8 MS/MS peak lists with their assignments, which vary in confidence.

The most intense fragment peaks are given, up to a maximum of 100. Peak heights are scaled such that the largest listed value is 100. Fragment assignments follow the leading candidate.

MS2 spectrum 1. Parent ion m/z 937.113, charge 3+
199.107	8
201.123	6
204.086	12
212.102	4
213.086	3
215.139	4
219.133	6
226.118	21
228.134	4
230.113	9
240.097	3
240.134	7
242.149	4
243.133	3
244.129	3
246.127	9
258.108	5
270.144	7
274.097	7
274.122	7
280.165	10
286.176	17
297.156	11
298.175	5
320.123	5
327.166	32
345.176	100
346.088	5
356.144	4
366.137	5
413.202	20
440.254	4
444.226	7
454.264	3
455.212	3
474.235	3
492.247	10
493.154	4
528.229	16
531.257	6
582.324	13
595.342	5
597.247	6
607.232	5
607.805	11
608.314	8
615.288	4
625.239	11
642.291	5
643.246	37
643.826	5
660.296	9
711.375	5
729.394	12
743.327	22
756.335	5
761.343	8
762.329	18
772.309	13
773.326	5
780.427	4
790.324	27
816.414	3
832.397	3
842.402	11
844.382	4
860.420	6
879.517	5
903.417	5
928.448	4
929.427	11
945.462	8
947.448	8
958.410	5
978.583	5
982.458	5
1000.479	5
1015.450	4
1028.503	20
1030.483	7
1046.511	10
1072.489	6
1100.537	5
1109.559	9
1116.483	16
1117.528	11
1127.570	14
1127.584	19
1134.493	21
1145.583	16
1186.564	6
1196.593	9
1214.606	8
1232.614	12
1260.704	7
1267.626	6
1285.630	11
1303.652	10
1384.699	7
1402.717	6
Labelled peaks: 345.176 -> y4 | 327.166 -> y4-H2O | 1134.493 -> y11 | 226.118 -> PAG internal | 1028.503 -> b10-H2O | 413.202 -> PTVD internal | 286.176 -> b3 | 528.229 -> PTVDD internal | 1116.483 -> y11-H2O | 1145.583 -> b11 | 1127.570 -> b11-H2O | 582.324 -> b6 | 729.394 -> b7 | 1232.614 -> b12 | 1285.630 -> b13-H2O | 297.156 -> PAQ internal | 1046.511 -> b10 | 492.247 -> y5 | 1303.652 -> b13 | 280.165 -> PTV-H2O internal | 660.296 -> PAQFSE internal | 230.113 -> y3-H2O | 1214.606 -> b12-H2O | 945.462 -> b9 | 444.226 -> PAQF internal | 270.144 -> ATP internal | 1384.699 -> b14-H2O | 1402.717 -> b14 | 531.257 -> PAQFS internal | 346.088 -> DDD internal | 711.375 -> b7-H2O | 298.175 -> PTV internal | 928.448 -> b9-NH3 | 493.154 -> DDDF internal | 454.264 -> b5 | 474.235 -> y5-H2O
Peptide: LATPAQFSETVSAVC(+57.02)LPTVDDDFPAGT (99%)
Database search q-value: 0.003

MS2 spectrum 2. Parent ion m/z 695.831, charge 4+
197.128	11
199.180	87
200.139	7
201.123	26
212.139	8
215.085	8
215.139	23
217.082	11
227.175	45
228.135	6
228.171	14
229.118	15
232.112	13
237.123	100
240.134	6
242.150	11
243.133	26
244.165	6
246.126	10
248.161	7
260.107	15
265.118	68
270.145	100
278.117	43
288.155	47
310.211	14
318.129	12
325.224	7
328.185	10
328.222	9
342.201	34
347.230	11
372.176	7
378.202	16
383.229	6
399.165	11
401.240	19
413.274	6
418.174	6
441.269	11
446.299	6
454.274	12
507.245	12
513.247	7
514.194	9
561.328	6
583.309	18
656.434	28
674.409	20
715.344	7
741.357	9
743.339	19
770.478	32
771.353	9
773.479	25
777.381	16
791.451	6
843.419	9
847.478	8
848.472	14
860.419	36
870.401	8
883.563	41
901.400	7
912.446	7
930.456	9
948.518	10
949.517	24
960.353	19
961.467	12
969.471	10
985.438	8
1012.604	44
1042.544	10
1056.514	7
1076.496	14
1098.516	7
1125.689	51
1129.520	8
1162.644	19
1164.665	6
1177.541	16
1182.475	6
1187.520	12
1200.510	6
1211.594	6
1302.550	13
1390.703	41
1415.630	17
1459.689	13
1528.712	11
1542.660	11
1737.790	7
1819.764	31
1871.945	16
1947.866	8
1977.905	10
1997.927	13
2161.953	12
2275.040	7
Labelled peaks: no assignments
Peptide: unidentified

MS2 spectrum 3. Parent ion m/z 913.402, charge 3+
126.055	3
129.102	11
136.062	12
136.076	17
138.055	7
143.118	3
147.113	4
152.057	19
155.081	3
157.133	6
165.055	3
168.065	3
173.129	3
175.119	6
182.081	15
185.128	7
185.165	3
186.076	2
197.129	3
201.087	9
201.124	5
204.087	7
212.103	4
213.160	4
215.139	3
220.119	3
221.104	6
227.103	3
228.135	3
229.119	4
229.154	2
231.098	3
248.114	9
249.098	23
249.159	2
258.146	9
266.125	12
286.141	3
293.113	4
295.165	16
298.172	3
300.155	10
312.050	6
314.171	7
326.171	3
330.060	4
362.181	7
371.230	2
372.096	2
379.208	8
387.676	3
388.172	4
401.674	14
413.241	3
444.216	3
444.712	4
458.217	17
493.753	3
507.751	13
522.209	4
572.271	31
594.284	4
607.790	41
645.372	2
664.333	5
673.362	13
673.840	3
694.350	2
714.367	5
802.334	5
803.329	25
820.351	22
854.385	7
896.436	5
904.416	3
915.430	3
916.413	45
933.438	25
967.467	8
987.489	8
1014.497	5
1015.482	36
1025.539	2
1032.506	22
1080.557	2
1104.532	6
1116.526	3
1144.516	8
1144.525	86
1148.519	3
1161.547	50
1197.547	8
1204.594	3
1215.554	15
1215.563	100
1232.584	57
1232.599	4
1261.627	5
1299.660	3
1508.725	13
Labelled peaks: no assignments
Peptide: none found

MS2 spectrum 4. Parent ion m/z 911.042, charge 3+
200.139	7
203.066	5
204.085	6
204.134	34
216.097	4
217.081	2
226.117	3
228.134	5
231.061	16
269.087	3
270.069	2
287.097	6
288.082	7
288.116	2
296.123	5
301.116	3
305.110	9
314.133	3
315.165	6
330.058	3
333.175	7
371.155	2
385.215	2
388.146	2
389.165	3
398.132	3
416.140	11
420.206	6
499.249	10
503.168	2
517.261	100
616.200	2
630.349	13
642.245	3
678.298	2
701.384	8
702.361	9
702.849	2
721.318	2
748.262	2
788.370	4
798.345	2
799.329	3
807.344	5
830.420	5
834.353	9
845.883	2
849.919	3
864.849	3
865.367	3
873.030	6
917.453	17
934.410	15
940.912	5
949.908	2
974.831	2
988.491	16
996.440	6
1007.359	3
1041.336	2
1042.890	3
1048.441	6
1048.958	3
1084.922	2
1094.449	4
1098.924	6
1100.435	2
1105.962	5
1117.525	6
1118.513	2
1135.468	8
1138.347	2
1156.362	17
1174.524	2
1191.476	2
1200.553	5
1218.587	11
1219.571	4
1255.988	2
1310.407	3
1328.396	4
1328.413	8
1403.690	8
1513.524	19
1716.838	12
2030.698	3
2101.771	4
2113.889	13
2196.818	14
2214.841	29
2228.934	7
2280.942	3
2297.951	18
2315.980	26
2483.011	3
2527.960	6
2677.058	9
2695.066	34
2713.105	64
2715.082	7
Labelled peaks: 517.261 -> y5 | 204.134 -> y2 | 2214.841 -> b22 | 2315.980 -> y23 | 1513.524 -> b15 | 2297.951 -> y23-H2O | 917.453 -> y9 | 1156.362 -> b11 | 988.491 -> y10 | 231.061 -> b2 | 2196.818 -> b22-H2O | 630.349 -> y6 | 2113.889 -> y21 | 416.140 -> b4 | 1218.587 -> y12 | 499.249 -> y5-H2O | 702.361 -> y14++ | 834.353 -> y25+++ | 1328.413 -> b13 | 701.384 -> y7 | 1403.690 -> y14 | 2228.934 -> y22 | 288.082 -> b3 | 333.175 -> y3 | 315.165 -> y3-H2O | 420.206 -> y4 | 1048.441 -> y21-H2O++ | 1117.525 -> y11 | 2527.960 -> b25 | 1098.924 -> b22-H2O++ | 1200.553 -> y12-H2O | 830.420 -> y8 | 1105.962 -> y22-H2O++ | 203.066 -> a2 | 940.912 -> y19-H2O++ | 296.123 -> PSE-H2O internal | 788.370 -> y16++ | 216.097 -> QS internal | 2101.771 -> b21 | 2483.011 -> y25-H2O | 1042.890 -> b21-NH3++ | 314.133 -> PSE internal | 2030.698 -> b20 | 1310.407 -> b13-H2O | 389.165 -> TEAS internal | 1048.958 -> y21-NH3++ | 398.132 -> b4-H2O | 864.849 -> y17++ | 1007.359 -> b20-NH3++ | 1255.988 -> b25-NH3++ | 748.262 -> b15-H2O++ | 949.908 -> y19++ | 270.069 -> b3-H2O | 288.116 -> EAS internal | 217.081 -> SE internal | 388.146 -> a4 | 503.168 -> b5 | 371.155 -> PSEG internal | 1138.347 -> b11-H2O | 1191.476 -> b24-NH3++
Peptide: DDGQSDSQAVDGDGKTEASEALPSEGK + a calcium ion in place of two protons (+37.947 Da) (site open) (90%)

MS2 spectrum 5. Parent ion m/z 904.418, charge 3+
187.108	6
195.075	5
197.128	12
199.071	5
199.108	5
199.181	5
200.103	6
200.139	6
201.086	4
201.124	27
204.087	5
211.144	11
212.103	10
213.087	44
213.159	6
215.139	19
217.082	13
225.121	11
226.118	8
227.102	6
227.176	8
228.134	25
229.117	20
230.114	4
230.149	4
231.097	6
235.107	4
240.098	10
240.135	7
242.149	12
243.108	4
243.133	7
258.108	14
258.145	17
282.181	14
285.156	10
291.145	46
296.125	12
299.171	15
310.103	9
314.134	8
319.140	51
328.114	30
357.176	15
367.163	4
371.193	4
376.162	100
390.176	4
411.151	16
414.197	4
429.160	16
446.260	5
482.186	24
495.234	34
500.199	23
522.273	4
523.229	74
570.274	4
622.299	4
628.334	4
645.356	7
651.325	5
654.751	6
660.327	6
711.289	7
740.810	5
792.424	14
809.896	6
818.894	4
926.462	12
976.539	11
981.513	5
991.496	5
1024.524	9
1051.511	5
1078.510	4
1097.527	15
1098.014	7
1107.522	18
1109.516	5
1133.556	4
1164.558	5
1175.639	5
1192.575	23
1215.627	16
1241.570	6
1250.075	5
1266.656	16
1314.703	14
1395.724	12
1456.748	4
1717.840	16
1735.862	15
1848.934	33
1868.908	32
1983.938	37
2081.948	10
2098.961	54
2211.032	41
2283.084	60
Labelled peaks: 2283.084 -> y21 | 2098.961 -> y19 | 213.087 -> b2 | 1983.938 -> y18 | 1868.908 -> y17 | 328.114 -> b3 | 482.186 -> b5-H2O | 500.199 -> b5 | 1192.575 -> y22++ | 429.160 -> b4 | 411.151 -> b4-H2O | 1097.527 -> y20-H2O++ | 299.171 -> AQV internal | 258.108 -> AGE internal | 792.424 -> y7 | 296.125 -> PDT-H2O internal | 976.539 -> y9 | 240.098 -> AGE-H2O internal | 2081.948 -> y19-NH3 | 310.103 -> b3-H2O | 314.134 -> PDT internal | 1098.014 -> y20-NH3++ | 645.356 -> y6 | 1241.570 -> y23-NH3++ | 1250.075 -> y23++ | 195.075 -> b2-H2O | 1175.639 -> y11 | 446.260 -> y4 | 628.334 -> y6-NH3 | 371.193 -> AGEL internal | 414.197 -> DAQV internal
Peptide: DPDTAIDDAQVELDAQALFQAGELK with a potassium ion in place of a proton (+37.956 Da); the site is not settled (90%)

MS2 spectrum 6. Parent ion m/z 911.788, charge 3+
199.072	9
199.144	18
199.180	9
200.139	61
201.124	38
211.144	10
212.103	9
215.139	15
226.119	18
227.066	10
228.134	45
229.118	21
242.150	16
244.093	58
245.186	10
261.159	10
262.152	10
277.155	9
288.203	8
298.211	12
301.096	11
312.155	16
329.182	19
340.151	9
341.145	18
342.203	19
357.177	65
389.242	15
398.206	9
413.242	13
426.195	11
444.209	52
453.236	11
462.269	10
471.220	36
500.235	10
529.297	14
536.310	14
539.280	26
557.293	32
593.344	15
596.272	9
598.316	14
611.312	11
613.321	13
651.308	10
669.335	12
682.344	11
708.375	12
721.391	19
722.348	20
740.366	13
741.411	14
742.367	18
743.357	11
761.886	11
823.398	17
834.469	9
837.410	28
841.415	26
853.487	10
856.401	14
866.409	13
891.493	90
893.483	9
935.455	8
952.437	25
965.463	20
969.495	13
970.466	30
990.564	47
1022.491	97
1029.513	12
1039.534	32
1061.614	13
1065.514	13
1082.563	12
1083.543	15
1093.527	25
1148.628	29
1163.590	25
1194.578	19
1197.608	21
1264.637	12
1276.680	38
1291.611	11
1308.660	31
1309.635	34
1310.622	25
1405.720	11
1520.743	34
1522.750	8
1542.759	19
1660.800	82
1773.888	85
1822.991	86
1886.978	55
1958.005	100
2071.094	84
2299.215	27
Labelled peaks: 891.493 -> y8 | 357.177 -> b3 | 200.139 -> a2 | 990.564 -> y9 | 228.134 -> b2 | 471.220 -> b4 | 1308.660 -> y12 | 970.466 -> b9 | 1148.628 -> y11 | 841.415 -> b8 | 952.437 -> b9-H2O | 722.348 -> b7-H2O | 1194.578 -> b11-NH3 | 329.182 -> a3 | 721.391 -> y6 | 341.145 -> ENP internal | 823.398 -> b8-H2O | 1083.543 -> b10 | 389.242 -> y3 | 536.310 -> y4 | 613.321 -> PTATEI internal | 1061.614 -> y10 | 1065.514 -> b10-H2O | 740.366 -> b7 | 1291.611 -> y12-NH3 | 761.886 -> y14++ | 500.235 -> PTATE internal | 651.308 -> b6-H2O | 834.469 -> y7 | 1522.750 -> y14
Peptide: (+57.02)-AVENPTATEIQDVC(+57.02)SAVGLNAFLEK (70%)

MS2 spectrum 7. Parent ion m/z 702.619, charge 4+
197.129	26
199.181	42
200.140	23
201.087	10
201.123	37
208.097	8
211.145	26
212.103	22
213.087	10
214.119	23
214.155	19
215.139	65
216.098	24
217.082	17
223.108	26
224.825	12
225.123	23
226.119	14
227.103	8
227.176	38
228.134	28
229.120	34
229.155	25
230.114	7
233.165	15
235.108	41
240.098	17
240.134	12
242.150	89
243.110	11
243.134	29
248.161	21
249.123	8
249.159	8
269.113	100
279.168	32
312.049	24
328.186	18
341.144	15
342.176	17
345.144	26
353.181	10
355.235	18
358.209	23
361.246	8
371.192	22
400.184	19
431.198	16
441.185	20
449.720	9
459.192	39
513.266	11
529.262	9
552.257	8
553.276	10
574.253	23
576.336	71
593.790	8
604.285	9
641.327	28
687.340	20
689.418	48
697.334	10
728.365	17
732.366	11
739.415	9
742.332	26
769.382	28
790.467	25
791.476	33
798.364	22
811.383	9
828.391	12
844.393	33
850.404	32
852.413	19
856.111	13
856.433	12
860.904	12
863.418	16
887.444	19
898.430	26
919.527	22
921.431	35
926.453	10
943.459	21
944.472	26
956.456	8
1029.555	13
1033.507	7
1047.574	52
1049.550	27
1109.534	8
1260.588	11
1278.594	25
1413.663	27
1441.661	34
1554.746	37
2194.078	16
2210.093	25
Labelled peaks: no assignments
Peptide: no reliable match

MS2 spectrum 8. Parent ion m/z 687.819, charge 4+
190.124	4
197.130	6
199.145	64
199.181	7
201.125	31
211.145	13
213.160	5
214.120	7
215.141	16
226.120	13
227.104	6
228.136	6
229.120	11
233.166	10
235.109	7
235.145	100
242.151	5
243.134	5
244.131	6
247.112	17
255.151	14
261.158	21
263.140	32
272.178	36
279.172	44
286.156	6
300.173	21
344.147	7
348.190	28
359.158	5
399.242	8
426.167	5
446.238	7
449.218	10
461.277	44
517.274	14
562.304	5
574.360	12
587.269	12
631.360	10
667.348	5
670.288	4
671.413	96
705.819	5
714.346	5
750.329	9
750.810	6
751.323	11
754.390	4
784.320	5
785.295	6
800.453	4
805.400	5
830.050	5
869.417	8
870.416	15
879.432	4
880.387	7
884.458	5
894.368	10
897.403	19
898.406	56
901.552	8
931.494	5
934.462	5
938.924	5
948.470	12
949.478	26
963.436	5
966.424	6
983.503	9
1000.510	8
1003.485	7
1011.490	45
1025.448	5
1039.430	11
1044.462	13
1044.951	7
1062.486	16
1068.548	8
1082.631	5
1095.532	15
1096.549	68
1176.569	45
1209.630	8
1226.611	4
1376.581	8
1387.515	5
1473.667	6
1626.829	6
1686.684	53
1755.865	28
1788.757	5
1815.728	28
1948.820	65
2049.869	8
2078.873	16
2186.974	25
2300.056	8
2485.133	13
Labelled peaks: 235.145 -> a2 | 671.413 -> y6 | 1948.820 -> b15 | 898.406 -> y15++ | 461.277 -> y4 | 279.172 -> y5-NH3++ | 263.140 -> b2 | 348.190 -> y3 | 2186.974 -> y18 | 261.158 -> y2 | 1044.462 -> y17++ | 574.360 -> y5 | 449.218 -> b3 | 399.242 -> VWL internal | 2300.056 -> y19 | 244.131 -> y2-NH3 | 562.304 -> b4 | 705.819 -> y12++ | 800.453 -> y7
Peptide: YVWLVYEQEQPLSC(+57.02)DEPILSNK + a calcium ion in place of two protons (+37.947 Da) (site open) (90%)

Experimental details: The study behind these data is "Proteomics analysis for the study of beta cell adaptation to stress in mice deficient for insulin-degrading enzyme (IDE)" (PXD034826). organism=Mus musculus. The proteins underwent trypsin digestion. Note that the instrument was timsTOF. Processing: isotope clusters collapsed and converted to charge 1; other peaks left as measured.